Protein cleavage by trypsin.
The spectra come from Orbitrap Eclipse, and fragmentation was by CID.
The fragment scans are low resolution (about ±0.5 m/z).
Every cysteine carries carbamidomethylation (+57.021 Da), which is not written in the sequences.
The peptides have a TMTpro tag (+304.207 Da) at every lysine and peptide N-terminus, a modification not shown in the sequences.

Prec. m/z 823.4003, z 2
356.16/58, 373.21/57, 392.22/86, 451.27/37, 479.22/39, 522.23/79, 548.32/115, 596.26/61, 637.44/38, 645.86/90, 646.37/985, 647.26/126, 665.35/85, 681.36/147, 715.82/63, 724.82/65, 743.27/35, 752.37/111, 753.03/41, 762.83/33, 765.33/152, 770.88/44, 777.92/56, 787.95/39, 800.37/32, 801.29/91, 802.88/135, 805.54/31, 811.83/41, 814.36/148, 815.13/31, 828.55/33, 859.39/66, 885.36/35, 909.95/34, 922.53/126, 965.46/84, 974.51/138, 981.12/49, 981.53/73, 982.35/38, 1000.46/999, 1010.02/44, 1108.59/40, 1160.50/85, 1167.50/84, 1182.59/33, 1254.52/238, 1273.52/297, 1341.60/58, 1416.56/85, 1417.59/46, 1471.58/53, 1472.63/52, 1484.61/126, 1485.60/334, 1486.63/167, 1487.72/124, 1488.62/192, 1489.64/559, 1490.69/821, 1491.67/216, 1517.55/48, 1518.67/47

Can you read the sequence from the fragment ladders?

The precursor at m/z 823.4003 with charge 2+ has a neutral mass of 1644.786 Da.

Start at 19.018 (water plus a proton) and follow the y series from the C-terminus:
y ion 373.21: +354.19 = a gap (residues unknown)
y ion 646.37: +273.16 = a gap (could be C(+57.02) + L/I, or S + W, in either order)
y ion 981.53: +335.16 = a gap (residues unknown)
y ion 1167.50: +185.97 = W
y ion 1254.52: +87.02 = S
What remains between the final y ion and the whole peptide (MH+)? 391.27 = S with the terminal +304.21

b ions read from the N-terminal end; the starting point is a proton (1.007):
b1 392.22: +391.21 = S with the terminal +304.21
b2 479.22: +87.00 = S
b3 665.35: +186.13 = W
b5 885.36: +220.01 = a gap (could be G + Y, in either order)
b6 1000.46: +115.10 = D
b7 1160.50: +160.04 = C(+57.02)
b8 1273.52: +113.02 = L/I
b10 1471.58: +198.06 = a gap (could be P + T, or V + V, in either order)
Delta mass, final b ion to full peptide (MH+ minus water): 156.20 = R

These singly charged ions give only part of the sequence: SSW<gap 220.01>DCL<gap 198.06>R. Any L could be I.

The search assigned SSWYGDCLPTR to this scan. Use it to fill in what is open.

Gap 220.01 -> YG (220.085)
Gap 198.06 -> PT (198.100)
Calculated mass 1644.789 Da; observed 1644.786 Da.

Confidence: 0.99
Peaks accounted for: 1000.46 -> b6; 646.37 -> y5; 1273.52 -> b8; 1254.52 -> y10; 814.36 -> parent-H2O(2+); 801.29 -> y7-NH3; 392.22 -> b1; 1160.50 -> b7; 665.35 -> b3; 1167.50 -> y9; 981.53 -> y8; 356.16 -> y3-NH3; 373.21 -> y3; 1471.58 -> b10; 1472.63 -> b10 13C; 479.22 -> b2; 637.44 -> a3; 451.27 -> a2; 743.27 -> y6-H2O; 885.36 -> b5